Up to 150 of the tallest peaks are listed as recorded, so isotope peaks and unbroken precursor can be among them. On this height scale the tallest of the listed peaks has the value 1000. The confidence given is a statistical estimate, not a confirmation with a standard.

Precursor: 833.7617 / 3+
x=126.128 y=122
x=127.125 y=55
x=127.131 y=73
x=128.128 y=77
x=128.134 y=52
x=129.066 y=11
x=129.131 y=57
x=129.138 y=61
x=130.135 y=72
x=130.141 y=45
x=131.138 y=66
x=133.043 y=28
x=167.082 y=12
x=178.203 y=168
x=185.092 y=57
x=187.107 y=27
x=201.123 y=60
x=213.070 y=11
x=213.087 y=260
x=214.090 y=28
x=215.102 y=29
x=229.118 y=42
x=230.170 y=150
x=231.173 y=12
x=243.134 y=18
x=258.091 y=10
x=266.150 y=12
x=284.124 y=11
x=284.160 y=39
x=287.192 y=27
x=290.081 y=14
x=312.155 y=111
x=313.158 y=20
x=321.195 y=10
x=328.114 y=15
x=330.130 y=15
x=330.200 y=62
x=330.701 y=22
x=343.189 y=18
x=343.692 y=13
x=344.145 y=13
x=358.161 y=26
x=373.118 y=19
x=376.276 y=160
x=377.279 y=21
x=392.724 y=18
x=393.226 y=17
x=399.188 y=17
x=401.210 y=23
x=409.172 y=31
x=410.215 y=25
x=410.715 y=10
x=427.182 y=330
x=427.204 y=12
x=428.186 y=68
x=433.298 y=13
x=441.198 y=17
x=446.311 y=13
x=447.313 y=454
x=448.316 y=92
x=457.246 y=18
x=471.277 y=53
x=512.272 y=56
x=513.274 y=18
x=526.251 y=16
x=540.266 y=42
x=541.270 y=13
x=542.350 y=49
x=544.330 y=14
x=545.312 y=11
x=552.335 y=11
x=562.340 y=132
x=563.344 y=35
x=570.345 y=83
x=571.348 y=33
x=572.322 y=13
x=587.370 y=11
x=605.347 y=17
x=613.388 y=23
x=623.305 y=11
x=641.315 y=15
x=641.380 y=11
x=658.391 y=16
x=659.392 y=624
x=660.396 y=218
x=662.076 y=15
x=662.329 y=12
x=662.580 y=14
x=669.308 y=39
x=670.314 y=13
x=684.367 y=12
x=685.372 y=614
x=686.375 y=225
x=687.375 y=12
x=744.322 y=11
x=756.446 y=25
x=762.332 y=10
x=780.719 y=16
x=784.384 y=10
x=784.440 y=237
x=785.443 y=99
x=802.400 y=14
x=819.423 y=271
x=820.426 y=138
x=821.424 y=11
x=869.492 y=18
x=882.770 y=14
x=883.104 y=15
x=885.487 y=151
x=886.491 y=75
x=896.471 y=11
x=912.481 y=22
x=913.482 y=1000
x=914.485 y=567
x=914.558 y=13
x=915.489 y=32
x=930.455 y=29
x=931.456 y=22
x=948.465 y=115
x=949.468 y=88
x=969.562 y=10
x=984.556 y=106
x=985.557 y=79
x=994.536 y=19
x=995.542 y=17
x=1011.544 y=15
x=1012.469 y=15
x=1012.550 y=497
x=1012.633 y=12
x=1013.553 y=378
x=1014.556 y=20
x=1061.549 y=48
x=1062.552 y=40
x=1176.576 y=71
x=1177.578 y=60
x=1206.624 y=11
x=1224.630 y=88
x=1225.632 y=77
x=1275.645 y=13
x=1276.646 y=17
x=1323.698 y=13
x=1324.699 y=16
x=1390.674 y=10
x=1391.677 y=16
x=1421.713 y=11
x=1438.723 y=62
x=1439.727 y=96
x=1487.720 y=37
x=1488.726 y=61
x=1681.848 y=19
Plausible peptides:
- [+229.1629]-GPSVDVEVPDVDLEC[+57.0215]PDAK[+229.1629] (prob. 99%)
Elemental formula: C102[13C]8H177N23[15N]2O38S
Theoretical neutral mass: 2498.2616 Da
Error: +0.7 ppm
Taxon: Mus musculus
Observed mass: 2498.263 Da
Order taken from the database: P2-S3
Fragment matches: y1 (376.276); y2 (447.313); y3 (562.340); y4 (659.392); y4++ (330.200); y5 (819.423); y5++ (410.215); y6 (948.465); y7 (1061.549); y8 (1176.576); y9 (1275.645); y10 (1390.674); y11 (1487.720); b1 (287.192); b3 (471.277); b4 (570.345); b5 (685.372); b6 (784.440); b7 (913.482); b8 (1012.550); b10 (1224.630); b11 (1323.698); b12 (1438.723); y3-H2O (544.330); y3-NH3 (545.312); y4-H2O (641.380); y4-H2O++ (321.195); y5-NH3 (802.400); y5-H2O++ (401.210); y6-H2O (930.455); b4-H2O (552.335); b8-H2O (994.536); b10-H2O (1206.624); a4 (542.350); a6 (756.446); a7 (885.487); a8 (984.556); int. PS-H2O (167.082); int. PS (185.092); int. SV (187.107); int. VE-CO (201.123); int. PD (213.087); int. VD (215.102); int. VE (229.118); int. LE (243.134); int. C[+57.0215]P (258.091); int. PSV-H2O (266.150); int. PDA (284.124); int. PSV (284.160); int. EC[+57.0215] (290.081); int. VPD (312.155); int. DVD (330.130); int. DVE (344.145); int. DLE (358.161); int. C[+57.0215]PD (373.118); int. PSVD (399.188); int. PDVD (427.182); int. EVPD (441.198); int. PDVDL (540.266); int. PDVDLE (669.308); Imm-C(cam) (133.043); cleaved tag (230.170); reporter (126.128); reporter (127.125); reporter (127.131); reporter (128.128); reporter (128.134); reporter (129.131); reporter (129.138); reporter (130.135); reporter (130.141); reporter (131.138); int. PD M+1 (214.090); cleaved tag M+1 (231.173); int. VPD M+1 (313.158); y4++ M+1 (330.701); y1 M+1 (377.279); y5++ M+1 (410.715); int. PDVD M+1 (428.186); y2 M+1 (448.316); int. PDVDL M+1 (541.270); y3 M+1 (563.344); b4 M+1 (571.348); y4 M+1 (660.396); int. PDVDLE M+1 (670.314); b5 M+1 (686.375); b5 M+2 (687.375); b6 M+1 (785.443); y5 M+1 (820.426); y5 M+2 (821.424); a7 M+1 (886.491); b7 M+1 (914.485); b7 M+2 (915.489); y6-H2O M+1 (931.456); y6 M+1 (949.468); a8 M+1 (985.557); b8-H2O M+1 (995.542); b8 M+1 (1013.553); b8 M+2 (1014.556); y7 M+1 (1062.552); y8 M+1 (1177.578); b10 M+1 (1225.632); y9 M+1 (1276.646); b11 M+1 (1324.699); y10 M+1 (1391.677); b12 M+1 (1439.727); y11 M+1 (1488.726)

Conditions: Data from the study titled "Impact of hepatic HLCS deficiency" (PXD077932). Species of origin: Mus musculus. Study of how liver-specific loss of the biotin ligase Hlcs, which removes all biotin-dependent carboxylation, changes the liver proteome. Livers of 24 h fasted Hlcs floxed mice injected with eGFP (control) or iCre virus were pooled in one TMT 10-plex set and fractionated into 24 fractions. Sample conditions: run type: fraction series; material: liver; genotype: Hlcs floxed; time: 24 h fasted; tmt mix: eGFP-injected control and iCre-injected Hlcs liver knockout; fraction: 20. The protease here was trypsin. Spectra from Orbitrap Fusion Lumos, fragmentation method HCD.